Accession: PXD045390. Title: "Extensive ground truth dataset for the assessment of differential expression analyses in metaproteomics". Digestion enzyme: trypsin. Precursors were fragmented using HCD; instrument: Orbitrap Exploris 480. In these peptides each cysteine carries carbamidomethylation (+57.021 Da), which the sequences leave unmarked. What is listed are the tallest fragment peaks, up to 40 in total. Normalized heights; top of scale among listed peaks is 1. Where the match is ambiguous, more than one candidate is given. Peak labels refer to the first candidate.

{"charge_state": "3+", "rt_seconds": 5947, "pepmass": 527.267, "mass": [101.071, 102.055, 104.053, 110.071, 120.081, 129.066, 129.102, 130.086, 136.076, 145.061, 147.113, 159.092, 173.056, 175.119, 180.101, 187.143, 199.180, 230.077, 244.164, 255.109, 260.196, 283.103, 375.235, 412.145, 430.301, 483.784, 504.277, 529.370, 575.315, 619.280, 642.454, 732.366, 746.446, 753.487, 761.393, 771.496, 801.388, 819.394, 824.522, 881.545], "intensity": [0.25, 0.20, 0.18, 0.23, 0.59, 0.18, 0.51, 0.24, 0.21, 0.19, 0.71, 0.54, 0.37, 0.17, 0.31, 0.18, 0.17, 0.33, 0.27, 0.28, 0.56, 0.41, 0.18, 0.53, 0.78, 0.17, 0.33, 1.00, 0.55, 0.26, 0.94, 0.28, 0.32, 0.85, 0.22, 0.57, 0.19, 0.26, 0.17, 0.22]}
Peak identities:
- 175.12: y1 +R
- 375.24: y3 +LS
- 504.28: y4 +E
- 575.32: y5 +A
- 761.39: y6 +W
- 619.28: b5
- 732.37: b6 +L
- 819.39: b7 +S
- 801.39: b7-H2O
- 102.06: immonium E
- 120.08: immonium F
- 159.09: immonium W
Candidate: AREDFLSWAELSR
Chance of being right: 0.99
Modifications: none
Theoretical neutral mass: 1578.7791 Da
Bonds covered: 7 of 12
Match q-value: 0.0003